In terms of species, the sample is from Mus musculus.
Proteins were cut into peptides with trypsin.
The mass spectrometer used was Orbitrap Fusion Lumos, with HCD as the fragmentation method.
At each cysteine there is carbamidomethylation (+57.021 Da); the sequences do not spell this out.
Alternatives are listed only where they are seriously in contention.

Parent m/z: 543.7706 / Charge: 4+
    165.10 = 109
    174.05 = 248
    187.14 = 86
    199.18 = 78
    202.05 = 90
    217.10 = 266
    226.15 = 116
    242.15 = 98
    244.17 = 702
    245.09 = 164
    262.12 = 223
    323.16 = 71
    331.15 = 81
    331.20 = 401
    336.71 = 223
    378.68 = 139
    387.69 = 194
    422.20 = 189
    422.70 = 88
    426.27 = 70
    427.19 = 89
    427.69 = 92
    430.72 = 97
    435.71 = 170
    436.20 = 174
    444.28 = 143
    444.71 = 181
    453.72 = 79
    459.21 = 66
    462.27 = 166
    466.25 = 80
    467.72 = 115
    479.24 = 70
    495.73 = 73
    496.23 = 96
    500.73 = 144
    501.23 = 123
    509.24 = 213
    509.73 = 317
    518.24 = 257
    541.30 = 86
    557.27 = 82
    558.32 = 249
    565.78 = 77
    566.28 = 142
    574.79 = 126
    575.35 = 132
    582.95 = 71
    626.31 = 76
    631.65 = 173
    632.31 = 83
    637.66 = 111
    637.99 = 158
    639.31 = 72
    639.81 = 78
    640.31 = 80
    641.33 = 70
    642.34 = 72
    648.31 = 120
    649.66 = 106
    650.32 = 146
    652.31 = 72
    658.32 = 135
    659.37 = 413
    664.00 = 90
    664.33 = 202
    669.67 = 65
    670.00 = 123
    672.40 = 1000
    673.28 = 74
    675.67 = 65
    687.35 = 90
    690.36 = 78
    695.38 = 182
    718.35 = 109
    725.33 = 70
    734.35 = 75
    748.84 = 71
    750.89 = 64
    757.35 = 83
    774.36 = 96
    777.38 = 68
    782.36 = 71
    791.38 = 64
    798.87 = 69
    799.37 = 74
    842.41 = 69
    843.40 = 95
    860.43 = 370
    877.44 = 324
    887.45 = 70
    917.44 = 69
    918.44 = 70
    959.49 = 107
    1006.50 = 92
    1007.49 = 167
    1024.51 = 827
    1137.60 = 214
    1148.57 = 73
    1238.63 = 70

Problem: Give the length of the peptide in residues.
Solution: Its length is 19 residues.

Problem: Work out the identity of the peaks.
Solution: 1024.51 [y8+]; 244.17 [y2+]; 659.37 [y6+]; 331.20 [y3+]; 860.43 [y7-NH3+]; 877.44 [y7+]; 509.73 [b10-NH3++]; 518.24 [b10++]; 558.32 [y5+]; 262.12 [b2+]; 1137.60 [y9+]; 509.24 [b10-H2O++]; 1007.49 [y8-NH3+]; 245.09 [b2-NH3+]; 637.99 [y17+++ 13C]; 444.28 [y4+]; 566.28 [b11-NH3++]; 574.79 [b11++]; 648.31 [b12++]; 226.15 [y2-H2O+]; 467.72 [b9++]; 637.66 [y17+++]; 430.72 [y7-NH3++]; 1006.50 [y8-H2O+]; 541.30 [y5-NH3+]; 757.35 [b13++]; 640.31 [b12-NH3++ 13C]; 639.81 [b12-NH3++]; 565.78 [b11-H2O++]; 799.37 [b14-NH3++]; 1148.57 [b11+]; 639.31 [b12-H2O++]; 642.34 [y6-NH3+]; 748.84 [b13-NH3++]; 1238.63 [y10+]; 426.27 [y4-H2O+]; 798.87 [b14-H2O++]; 459.21 [b9-NH3++]; 675.67 [y18+++]

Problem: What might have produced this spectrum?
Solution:
#1 FNGGGHINHTIFW(+31.99)TNLSPK, 90%